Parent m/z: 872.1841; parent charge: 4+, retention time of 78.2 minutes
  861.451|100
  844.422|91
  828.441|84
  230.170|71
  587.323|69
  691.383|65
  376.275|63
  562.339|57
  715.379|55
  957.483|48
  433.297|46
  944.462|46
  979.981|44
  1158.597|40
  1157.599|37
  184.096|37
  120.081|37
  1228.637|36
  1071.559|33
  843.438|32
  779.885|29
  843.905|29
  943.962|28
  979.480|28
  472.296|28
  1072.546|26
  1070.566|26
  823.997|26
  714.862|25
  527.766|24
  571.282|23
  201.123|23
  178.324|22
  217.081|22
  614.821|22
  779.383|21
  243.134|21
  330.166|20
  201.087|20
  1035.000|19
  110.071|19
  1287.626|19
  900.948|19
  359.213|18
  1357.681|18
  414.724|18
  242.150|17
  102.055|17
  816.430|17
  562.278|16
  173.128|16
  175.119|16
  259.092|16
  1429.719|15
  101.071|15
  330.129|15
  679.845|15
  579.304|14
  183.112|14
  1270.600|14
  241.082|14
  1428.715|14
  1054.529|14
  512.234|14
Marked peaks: 376.275 is y1 +K(+229.16) | 433.297 is y2 +G | 562.339 is y3 +E | 691.383 is y4 +E | 828.441 is y5 +H | 414.724 is y5^2+ | 957.483 is y6 +E | 1070.566 is y7 +L | 1157.599 is y8 +S | 579.304 is y8^2+ | 1228.637 is y9 +A | 614.821 is y9^2+ | 1357.681 is y10 +E | 1428.715 is y11 +A | 714.862 is y11^2+ | 779.383 is y12^2+ +E | 843.905 is y13^2+ +E | 943.962 is y15^2+ +SL | 979.480 is y16^2+ +A | 843.438 is b5 | 1071.559 is b6 +K(+100.02) | 1287.626 is b8 +SE | 1035.000 is y17-17^2+ | 1054.529 is b6-17 | 527.766 is b6-17^2+ | 571.282 is b7-17^2+ | 1270.600 is b8-17 | 173.128 is internal SL-28 | 183.112 is internal SL-18 | 201.087 is internal EA | 201.123 is internal SL | 217.081 is internal SE | 241.082 is internal EE-18 | 242.150 is internal LQ | 243.134 is internal EL | 259.092 is internal EE | 330.129 is internal EEA | 330.166 is internal SEL | 101.071 is imm(Q) | 102.055 is imm(E) | 110.071 is imm(H) | 230.170 is tag ion | 779.885 is y12^2+ 13C | 944.462 is y15^2+ 13C | 979.981 is y16^2+ 13C | 1158.597 is y8 13C | 1429.719 is y11 13C
Candidate sequences:
1) (+229.16)-QIDQEK(+100.02)SELQASLEEAEASLEHEEGK(+229.16)	90%
Formula: C141[13C]8H239N35[15N]2O58
Calculated mass: 3484.7099 Da
Error: -0.7 ppm
Species: Mus musculus
Order taken from the database: Q1-E5, S7-E8, L9-Q10, S12-L13

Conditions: The sample derives from Mus musculus. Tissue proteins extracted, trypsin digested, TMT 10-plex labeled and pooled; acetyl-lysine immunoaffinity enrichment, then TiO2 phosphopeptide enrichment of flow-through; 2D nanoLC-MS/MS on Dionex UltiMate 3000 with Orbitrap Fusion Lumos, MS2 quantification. Experimental condition: strain: C57BL/6J; material: quadriceps muscle; extract: TiO2 phosphopeptide enrichment (acetyl-lysine flow-through); sex: female; mixed groups: young, aged, aged + Corylin, pooled reference. Proteins were proteolysed with trypsin. Instrument | Orbitrap Fusion Lumos.